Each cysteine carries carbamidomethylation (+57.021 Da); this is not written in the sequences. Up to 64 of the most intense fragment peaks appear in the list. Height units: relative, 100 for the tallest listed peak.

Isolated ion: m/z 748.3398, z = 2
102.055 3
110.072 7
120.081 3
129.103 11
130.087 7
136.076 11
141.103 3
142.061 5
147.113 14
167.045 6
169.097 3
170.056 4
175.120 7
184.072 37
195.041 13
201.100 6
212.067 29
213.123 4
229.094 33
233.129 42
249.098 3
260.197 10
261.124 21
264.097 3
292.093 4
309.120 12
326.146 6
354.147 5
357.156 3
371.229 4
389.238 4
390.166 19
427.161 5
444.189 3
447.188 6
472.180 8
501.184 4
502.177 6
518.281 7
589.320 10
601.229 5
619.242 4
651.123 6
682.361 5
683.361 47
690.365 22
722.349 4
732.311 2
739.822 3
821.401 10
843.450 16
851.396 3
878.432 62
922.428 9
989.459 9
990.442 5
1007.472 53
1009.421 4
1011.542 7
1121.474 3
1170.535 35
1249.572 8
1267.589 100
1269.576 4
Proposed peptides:
1. NNPYEGMTAEEIK - 0.99
Calculated mass: 1494.6661 Da | Precursor error: -0.7 ppm | Matched intensity: 70% | Bonds covered: 11 of 12 | Protein match: STI1 domain-containing protein (Tb06.4F7.320, Q585Z8) | Location: 130-142 | Protein's organism: Trypanosoma brucei | Neutral mass: 1494.665 Da | Stretches of unproven order: none
Explained peaks: y1 +K at 147.113, y2 +I at 260.197, y3 +E at 389.238, y4 +E at 518.281, y5 +A at 589.320, y6 +T at 690.365, y7 +M at 821.401, y8 +G at 878.432, y9 +E at 1007.472, y10 +Y at 1170.535, y11 +P at 1267.589, b2 +NN at 229.094, b3 +P at 326.146, y1-H2O at 129.103, y1-NH3 at 130.087, y3-H2O at 371.229, y9-H2O at 989.459, y9-NH3 at 990.442, y11-H2O at 1249.572, b2-NH3 at 212.067, b3-NH3 at 309.120, b4-NH3 at 472.180, b5-NH3 at 601.229, a2 at 201.100, precursor-NH3++ at 739.822, int. PY-CO at 233.129, int. PY at 261.124, int. PYE at 390.166, int. PYEG at 447.188, E immonium at 102.055, Y immonium at 136.076

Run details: The sample material stems from Trypanosoma brucei. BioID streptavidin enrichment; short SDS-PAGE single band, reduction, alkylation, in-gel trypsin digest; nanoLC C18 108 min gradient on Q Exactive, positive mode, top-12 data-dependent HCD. Experimental condition: material: cells; time: bloodstream form. Proteins were digested with trypsin. Spectrometer: Q Exactive. Where isotope peaks gave a fragment's charge, it was converted to its singly charged m/z.